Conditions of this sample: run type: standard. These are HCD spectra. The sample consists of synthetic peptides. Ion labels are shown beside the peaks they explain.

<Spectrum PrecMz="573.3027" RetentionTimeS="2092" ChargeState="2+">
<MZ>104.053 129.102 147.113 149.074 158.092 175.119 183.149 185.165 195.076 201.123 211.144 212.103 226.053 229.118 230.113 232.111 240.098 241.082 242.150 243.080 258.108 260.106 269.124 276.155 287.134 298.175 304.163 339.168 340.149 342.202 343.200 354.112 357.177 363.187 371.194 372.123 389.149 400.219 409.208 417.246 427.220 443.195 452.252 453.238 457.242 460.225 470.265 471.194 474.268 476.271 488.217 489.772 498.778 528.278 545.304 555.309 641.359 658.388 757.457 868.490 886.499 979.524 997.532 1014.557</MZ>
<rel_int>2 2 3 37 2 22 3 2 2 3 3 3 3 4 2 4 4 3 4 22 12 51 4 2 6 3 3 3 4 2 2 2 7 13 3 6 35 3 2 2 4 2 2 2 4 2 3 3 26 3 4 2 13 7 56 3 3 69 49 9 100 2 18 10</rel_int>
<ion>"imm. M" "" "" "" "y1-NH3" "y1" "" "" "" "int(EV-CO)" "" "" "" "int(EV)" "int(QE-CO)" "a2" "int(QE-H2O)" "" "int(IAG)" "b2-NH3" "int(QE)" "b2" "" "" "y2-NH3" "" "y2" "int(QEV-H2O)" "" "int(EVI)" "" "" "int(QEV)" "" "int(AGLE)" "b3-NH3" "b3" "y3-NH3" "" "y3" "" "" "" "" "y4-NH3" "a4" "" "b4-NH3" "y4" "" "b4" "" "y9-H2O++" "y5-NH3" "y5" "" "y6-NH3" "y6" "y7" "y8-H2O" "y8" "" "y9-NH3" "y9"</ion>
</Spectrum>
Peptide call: MQEVIAGLER
Match confidence: almost certain
Also possible: -
Monoisotopic mass: 1144.5910 Da | Bonds covered: 9 of 9 | Order not shown by the fragments: none